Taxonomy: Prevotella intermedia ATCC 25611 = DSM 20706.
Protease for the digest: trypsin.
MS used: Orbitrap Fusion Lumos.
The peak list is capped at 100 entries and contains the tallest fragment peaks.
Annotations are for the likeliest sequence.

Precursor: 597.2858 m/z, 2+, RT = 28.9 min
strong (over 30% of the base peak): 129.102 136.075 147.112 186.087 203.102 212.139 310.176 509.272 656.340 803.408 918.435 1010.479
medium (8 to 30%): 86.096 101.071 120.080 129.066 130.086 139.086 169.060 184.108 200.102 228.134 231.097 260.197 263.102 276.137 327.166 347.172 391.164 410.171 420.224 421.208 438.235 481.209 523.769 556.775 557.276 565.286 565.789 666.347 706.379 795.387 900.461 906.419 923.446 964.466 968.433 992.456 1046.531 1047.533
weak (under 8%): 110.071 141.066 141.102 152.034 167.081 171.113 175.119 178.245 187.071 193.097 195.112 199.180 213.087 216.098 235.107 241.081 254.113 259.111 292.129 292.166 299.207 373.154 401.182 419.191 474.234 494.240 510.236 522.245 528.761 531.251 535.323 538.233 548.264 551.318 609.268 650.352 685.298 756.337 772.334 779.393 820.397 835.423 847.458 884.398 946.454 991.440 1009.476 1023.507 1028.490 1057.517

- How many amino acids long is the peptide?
  Its length is 9 residues.

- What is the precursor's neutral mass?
  M = (m/z − 1.00728) × 2 = 1192.557 Da.

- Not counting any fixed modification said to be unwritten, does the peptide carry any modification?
  Yes, it is modified: oxidation on M1.

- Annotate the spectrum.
  y1 (147.112), y2 (310.176), y3 (438.235), y4 (509.272), y5 (656.340), y6 (803.408), y7 (918.435), y8 (1046.531), y8(2+) (523.769), b2 (276.137), b3 (391.164), b4 (538.233), b5 (685.298), b6 (756.337), b7 (884.398), y1-18 (129.102), y1-17 (130.086), y2-18 (292.166), y3-18 (420.224), y3-17 (421.208), b2-64 (212.139), b2-17 (259.111), b3-64 (327.166), b3-18 (373.154), b4-64 (474.234), b7-64 (820.397), a4 (510.236), prec-64(2+) (565.286), int(FAQ) (347.172), int(DFF) (410.171), int(DFFA) (481.209), int(FFAQ) (494.240), imm. Q (101.071), imm. F (120.080), imm. Y (136.075), y8 13C (1047.533)

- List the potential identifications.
  M[+15.9949]KDFFAQYK
ID confidence: 0.99
Alternatives: nothing close